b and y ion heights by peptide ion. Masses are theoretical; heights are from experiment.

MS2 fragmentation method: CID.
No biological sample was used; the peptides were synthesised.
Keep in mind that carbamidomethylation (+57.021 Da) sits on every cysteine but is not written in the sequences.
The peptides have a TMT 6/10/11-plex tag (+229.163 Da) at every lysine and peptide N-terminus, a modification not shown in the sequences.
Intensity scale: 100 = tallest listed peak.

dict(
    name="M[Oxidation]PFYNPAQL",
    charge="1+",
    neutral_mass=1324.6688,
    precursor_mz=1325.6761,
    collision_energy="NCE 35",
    peaks=[(377.206,4,"b1"),(428.250,4,"y4"),(542.293,3,"y5"),(621.327,8,"b3"),(705.357,1,"y6"),(784.390,32,"b4"),(898.433,100,"b5"),(949.478,99,"y8"),(995.486,4,"b6"),(1066.523,22,"b7"),(1194.582,73,"b8")]
)

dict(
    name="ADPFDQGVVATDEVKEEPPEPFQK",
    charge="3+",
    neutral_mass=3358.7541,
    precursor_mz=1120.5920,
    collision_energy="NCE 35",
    peaks=[(376.276,3,"y1"),(416.234,42,"b2"),(504.334,3,"y2"),(536.305,7,"y7²⁺"),(651.403,1,"y3"),(660.355,2,"b4"),(748.456,32,"y4"),(775.382,38,"b5"),(843.977,7,"y10²⁺"),(877.498,2,"y5"),(893.511,4,"y11²⁺"),(903.441,3,"b6"),(958.032,17,"y12²⁺"),(960.462,2,"b7"),(974.551,9,"y6"),(1015.546,15,"y13²⁺"),(1016.044,6,"b15²⁺"),(1059.531,7,"b8"),(1066.070,9,"y14²⁺"),(1071.604,84,"y7"),(1080.565,20,"b16²⁺"),(1101.588,6,"y15²⁺"),(1145.086,75,"b17²⁺"),(1151.123,4,"y16²⁺"),(1158.599,6,"b9"),(1193.613,5,"b18²⁺"),(1200.646,11,"y8"),(1229.636,12,"b10"),(1293.197,21,"y19²⁺"),(1306.660,21,"b20²⁺"),(1329.689,4,"y9"),(1330.684,4,"b11"),(1350.710,4,"y20²⁺"),(1355.187,1,"b21²⁺"),(1428.721,5,"b22²⁺"),(1445.711,11,"b12"),(1472.771,100,"y22²⁺"),(1492.750,11,"b23²⁺"),(1530.284,5,"y23²⁺"),(1574.754,5,"b13"),(1673.822,3,"b14"),(1686.947,2,"y10"),(1915.058,2,"y12")]
)

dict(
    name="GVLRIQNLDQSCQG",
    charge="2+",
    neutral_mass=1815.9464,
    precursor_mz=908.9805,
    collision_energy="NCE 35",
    peaks=[(364.129,3,"y3"),(386.260,3,"b2"),(451.161,1,"y4"),(499.344,3,"b3"),(505.819,4,"b7²⁺"),(562.361,6,"b8²⁺"),(579.219,5,"y5"),(619.875,100,"b9²⁺"),(655.445,7,"b4"),(683.904,14,"b10²⁺"),(694.246,2,"y6"),(727.420,7,"b11²⁺"),(768.529,5,"b5"),(807.330,13,"y7"),(871.464,42,"b13²⁺"),(896.588,7,"b6"),(1010.631,7,"b7"),(1049.432,1,"y9"),(1123.715,11,"b8"),(1238.742,37,"b9"),(1318.617,3,"y11"),(1366.800,8,"b10"),(1431.701,3,"y12"),(1453.832,5,"b11"),(1613.863,1,"b12")]
)

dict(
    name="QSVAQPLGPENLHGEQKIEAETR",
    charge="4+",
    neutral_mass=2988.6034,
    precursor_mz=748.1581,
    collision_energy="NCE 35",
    peaks=[(276.167,12,"y2"),(358.229,5,"b1"),(359.215,3,"y7³⁺"),(445.261,12,"b2"),(476.246,4,"y4"),(509.609,5,"y11³⁺"),(538.319,3,"y7²⁺"),(544.329,31,"b3"),(547.304,1,"y12³⁺"),(585.318,5,"y13³⁺"),(602.348,5,"y8²⁺"),(605.289,3,"y5"),(615.366,27,"b4"),(628.332,3,"y14³⁺"),(660.683,43,"y15³⁺"),(666.870,3,"y9²⁺"),(679.690,41,"y16³⁺"),(695.380,38,"y10²⁺"),(718.373,14,"y6"),(743.425,11,"b5"),(758.087,1,"b17³⁺"),(763.910,34,"y11²⁺"),(792.422,5,"y19³⁺"),(795.781,4,"b18³⁺"),(800.936,10,"b13²⁺"),(816.101,2,"y20³⁺"),(820.452,8,"y12²⁺"),(829.447,3,"b14²⁺"),(838.795,9,"b19³⁺"),(840.478,3,"b6"),(862.474,3,"b20³⁺"),(877.473,14,"y13²⁺"),(878.135,3,"y22³⁺"),(893.968,5,"b15²⁺"),(905.489,42,"b21³⁺"),(939.171,3,"b22³⁺"),(941.995,9,"y14²⁺"),(953.562,12,"b7"),(990.521,35,"y15²⁺"),(1010.583,17,"b8"),(1019.032,100,"y16²⁺"),(1075.631,10,"y7"),(1124.100,53,"y18²⁺")]
)

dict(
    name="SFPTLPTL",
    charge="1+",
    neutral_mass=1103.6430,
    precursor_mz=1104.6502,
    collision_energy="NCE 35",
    peaks=[(317.202,2,"b1"),(330.202,1,"y3"),(464.271,20,"b2"),(561.323,2,"b3"),(641.387,6,"y6"),(662.371,31,"b4"),(775.455,100,"b5"),(788.455,7,"y7"),(872.508,2,"b6"),(973.556,10,"b7")]
)

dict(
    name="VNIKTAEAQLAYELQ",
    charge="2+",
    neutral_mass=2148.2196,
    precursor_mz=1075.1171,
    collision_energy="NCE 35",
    peaks=[(552.266,1,"y4"),(607.879,4,"b7²⁺"),(643.398,3,"b8²⁺"),(707.427,21,"b9²⁺"),(763.969,25,"b10²⁺"),(799.488,51,"b11²⁺"),(881.019,28,"b12²⁺"),(913.624,3,"b4"),(945.540,100,"b13²⁺"),(1002.083,58,"b14²⁺"),(1014.671,2,"b5"),(1085.708,2,"b6"),(1214.751,5,"b7"),(1285.788,3,"b8"),(1413.847,4,"b9"),(1526.931,3,"b10"),(1597.968,4,"b11")]
)

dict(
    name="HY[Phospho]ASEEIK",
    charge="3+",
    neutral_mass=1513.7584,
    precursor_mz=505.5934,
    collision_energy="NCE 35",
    peaks=[(245.184,7,"y2²⁺"),(305.633,8,"b2²⁺"),(309.705,2,"y3²⁺"),(341.152,21,"b3²⁺"),(367.229,6,"b1"),(374.226,2,"y4²⁺"),(376.276,100,"y1"),(384.668,12,"b4²⁺"),(417.742,4,"y5²⁺"),(449.189,36,"b5²⁺"),(453.261,4,"y6²⁺"),(489.360,66,"y2"),(513.710,51,"b6²⁺"),(570.252,44,"b7²⁺"),(574.776,5,"y7²⁺"),(610.259,5,"b2"),(618.402,29,"y3"),(681.296,18,"b3"),(747.445,5,"y4"),(768.328,6,"b4"),(834.477,5,"y5"),(897.371,7,"b5"),(1026.413,5,"b6")]
)

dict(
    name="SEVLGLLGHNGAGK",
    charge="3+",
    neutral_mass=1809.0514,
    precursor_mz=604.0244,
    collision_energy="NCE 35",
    peaks=[(252.671,1,"y3²⁺"),(317.202,1,"b1"),(376.276,12,"y1"),(406.732,19,"y6²⁺"),(433.297,40,"y2"),(435.243,14,"y7²⁺"),(446.245,6,"b2"),(491.785,9,"y8²⁺"),(504.334,18,"y3"),(545.313,12,"b3"),(548.327,3,"y9²⁺"),(561.356,100,"y4"),(568.337,35,"b9²⁺"),(576.838,10,"y10²⁺"),(625.359,68,"b10²⁺"),(633.380,2,"y11²⁺"),(653.869,21,"b11²⁺"),(658.397,30,"b4"),(675.399,83,"y5"),(682.914,4,"y12²⁺"),(689.388,29,"b12²⁺"),(715.419,31,"b5"),(717.899,7,"b13²⁺"),(747.435,2,"y13²⁺"),(812.458,6,"y6"),(828.503,67,"b6"),(869.479,14,"y7"),(941.587,39,"b7"),(982.563,2,"y8"),(998.608,52,"b8")]
)

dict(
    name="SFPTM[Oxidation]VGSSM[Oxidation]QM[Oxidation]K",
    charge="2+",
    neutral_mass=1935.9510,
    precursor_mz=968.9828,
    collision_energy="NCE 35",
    peaks=[(464.271,100,"b2"),(908.475,50,"b6"),(1029.491,50,"y7"),(1473.695,50,"y11")]
)

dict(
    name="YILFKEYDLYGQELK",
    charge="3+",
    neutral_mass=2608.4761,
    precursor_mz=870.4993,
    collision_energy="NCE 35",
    peaks=[(376.276,11,"y1"),(393.234,8,"b1"),(489.360,14,"y2"),(506.318,8,"b2"),(562.368,5,"b5²⁺"),(618.402,10,"y3"),(619.402,9,"b3"),(626.889,17,"b6²⁺"),(708.421,14,"b7²⁺"),(746.461,5,"y4"),(765.934,100,"b8²⁺"),(766.470,69,"b4"),(803.482,29,"y5"),(822.476,24,"b9²⁺"),(904.008,14,"b10²⁺"),(922.514,4,"y11²⁺"),(932.518,5,"b11²⁺"),(966.546,16,"y6"),(996.048,21,"y12²⁺"),(1052.590,18,"y13²⁺"),(1061.069,12,"b13²⁺"),(1079.630,43,"y7"),(1109.132,17,"y14²⁺"),(1117.611,12,"b14²⁺"),(1123.728,1,"b5"),(1194.657,7,"y8"),(1252.771,2,"b6"),(1357.720,6,"y9"),(1415.834,1,"b7"),(1486.763,3,"y10"),(1530.861,3,"b8"),(1643.945,1,"b9")]
)

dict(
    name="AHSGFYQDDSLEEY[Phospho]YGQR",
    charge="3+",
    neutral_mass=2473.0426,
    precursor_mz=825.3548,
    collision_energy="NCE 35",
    peaks=[(291.664,4,"b4²⁺"),(301.207,4,"b1"),(303.178,3,"y2"),(360.199,10,"y3"),(365.198,5,"b5²⁺"),(438.266,5,"b2"),(446.729,5,"b6²⁺"),(510.759,22,"b7²⁺"),(512.692,2,"y7²⁺"),(523.262,21,"y4"),(525.298,5,"b3"),(568.272,40,"b8²⁺"),(569.234,4,"y8²⁺"),(582.320,6,"b4"),(612.750,4,"y9²⁺"),(625.786,57,"b9²⁺"),(669.302,65,"b10²⁺"),(670.264,15,"y10²⁺"),(725.844,31,"b11²⁺"),(727.777,5,"y11²⁺"),(729.388,19,"b5"),(766.292,38,"y5"),(790.365,100,"b12²⁺"),(791.807,14,"y12²⁺"),(854.886,36,"b13²⁺"),(873.338,14,"y13²⁺"),(892.451,12,"b6"),(895.335,37,"y6"),(946.872,5,"y14²⁺"),(975.383,5,"y15²⁺"),(976.401,38,"b14²⁺"),(1018.899,2,"y16²⁺"),(1020.510,11,"b7"),(1024.377,23,"y7"),(1057.933,26,"b15²⁺"),(1086.443,7,"b16²⁺"),(1087.429,9,"y17²⁺"),(1135.537,7,"b8"),(1137.461,18,"y8"),(1150.473,23,"b17²⁺"),(1224.493,14,"y9"),(1250.564,5,"b9"),(1339.520,13,"y10"),(1450.680,4,"b11"),(1454.547,9,"y11"),(1579.723,1,"b12")]
)

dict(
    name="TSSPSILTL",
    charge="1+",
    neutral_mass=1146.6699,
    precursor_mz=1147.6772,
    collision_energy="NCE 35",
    peaks=[(331.218,1,"b1"),(418.250,6,"b2"),(505.282,24,"b3"),(643.403,4,"y6"),(689.367,28,"b5"),(730.435,2,"y7"),(802.451,72,"b6"),(915.535,100,"b7"),(1016.583,65,"b8")]
)